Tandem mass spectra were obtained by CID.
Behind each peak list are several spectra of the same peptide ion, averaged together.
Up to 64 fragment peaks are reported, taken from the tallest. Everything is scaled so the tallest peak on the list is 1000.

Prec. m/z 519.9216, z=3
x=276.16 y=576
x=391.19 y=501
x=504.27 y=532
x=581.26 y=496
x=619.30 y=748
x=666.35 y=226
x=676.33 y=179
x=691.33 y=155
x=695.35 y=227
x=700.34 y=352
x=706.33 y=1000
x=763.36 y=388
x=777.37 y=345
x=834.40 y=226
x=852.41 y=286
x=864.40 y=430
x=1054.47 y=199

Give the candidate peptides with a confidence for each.
SALDHGISASDLDTR
Probability: 99%

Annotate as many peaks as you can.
{"y2": 276.16, "y3": 391.19, "y4": 504.27, "b6": 581.26, "y5": 619.30, "b7-H2O": 676.33, "y13-H2O²⁺": 691.33, "y13²⁺": 700.34, "y6": 706.33, "b8-H2O": 763.36, "y7": 777.37, "b9-H2O": 834.40, "b9": 852.41, "y8": 864.40, "b11": 1054.47}

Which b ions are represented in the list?
b6, b9 and b11.